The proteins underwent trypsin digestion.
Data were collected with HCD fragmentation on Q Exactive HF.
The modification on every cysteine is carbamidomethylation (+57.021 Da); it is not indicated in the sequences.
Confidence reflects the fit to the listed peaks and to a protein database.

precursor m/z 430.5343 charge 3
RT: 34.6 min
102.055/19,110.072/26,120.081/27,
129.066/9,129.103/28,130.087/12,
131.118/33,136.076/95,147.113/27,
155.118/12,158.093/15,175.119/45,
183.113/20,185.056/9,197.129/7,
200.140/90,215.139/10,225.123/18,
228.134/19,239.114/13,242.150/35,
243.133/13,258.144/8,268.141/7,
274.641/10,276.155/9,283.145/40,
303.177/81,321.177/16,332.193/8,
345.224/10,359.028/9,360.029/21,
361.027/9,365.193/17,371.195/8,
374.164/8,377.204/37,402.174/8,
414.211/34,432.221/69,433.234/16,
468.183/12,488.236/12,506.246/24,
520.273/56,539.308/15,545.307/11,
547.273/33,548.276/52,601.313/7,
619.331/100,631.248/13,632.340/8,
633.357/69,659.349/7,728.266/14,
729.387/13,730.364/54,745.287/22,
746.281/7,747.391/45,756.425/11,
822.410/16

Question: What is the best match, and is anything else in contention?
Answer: DNTHYNIEGAR (confidence 99%)

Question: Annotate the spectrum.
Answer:
102.06	Imm-E
110.07	Imm-H
136.08	Imm-Y
158.09	y1-NH3
175.12	y1
303.18	y3
371.20	int IEGA
402.17	int THY
414.21	y4-H2O
432.22	y4
468.18	b4
545.31	y5
631.25	b5
659.35	y6
728.27	b6-NH3
745.29	b6
822.41	y7

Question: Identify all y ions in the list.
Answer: y1, y3, y4, y5, y6 and y7.

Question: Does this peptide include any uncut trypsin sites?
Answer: Zero missed sites.

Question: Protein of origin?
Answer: Transcriptional regulator, GntR family (PBR_1298, D8DTP7), residues 237 to 247.